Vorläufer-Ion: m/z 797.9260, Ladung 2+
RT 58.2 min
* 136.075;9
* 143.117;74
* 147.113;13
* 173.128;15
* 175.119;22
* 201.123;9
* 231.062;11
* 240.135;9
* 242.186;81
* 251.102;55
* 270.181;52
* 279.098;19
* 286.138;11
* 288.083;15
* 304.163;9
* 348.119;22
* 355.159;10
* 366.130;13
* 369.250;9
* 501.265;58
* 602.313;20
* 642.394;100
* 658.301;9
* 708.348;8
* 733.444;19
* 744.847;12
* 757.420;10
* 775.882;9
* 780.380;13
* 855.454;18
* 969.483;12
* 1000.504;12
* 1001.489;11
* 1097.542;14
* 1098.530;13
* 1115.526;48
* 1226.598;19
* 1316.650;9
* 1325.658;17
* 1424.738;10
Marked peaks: y1 147.11, y5 501.27, y6 602.31, y9 855.45, y10 969.48, y12 1097.54, y13 1226.60, y14 1325.66, y15 1424.74, b2 270.18, b3 369.25, b8-NH3 780.38, a1 143.12, a2 242.19, int. VT-CO 173.13, int. VT 201.12, int. PAA 240.14, int. VEG 286.14, int. PAAD 355.16
Top candidate: (+57.02)-IVVEGANGPVTPAADK [0.75] / another sequence or form [0.25]
Measured neutral mass: 1593.837 Da

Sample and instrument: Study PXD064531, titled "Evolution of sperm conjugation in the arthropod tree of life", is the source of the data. Cleaved with trypsin. The experiment used Orbitrap Fusion Lumos as its mass spectrometer.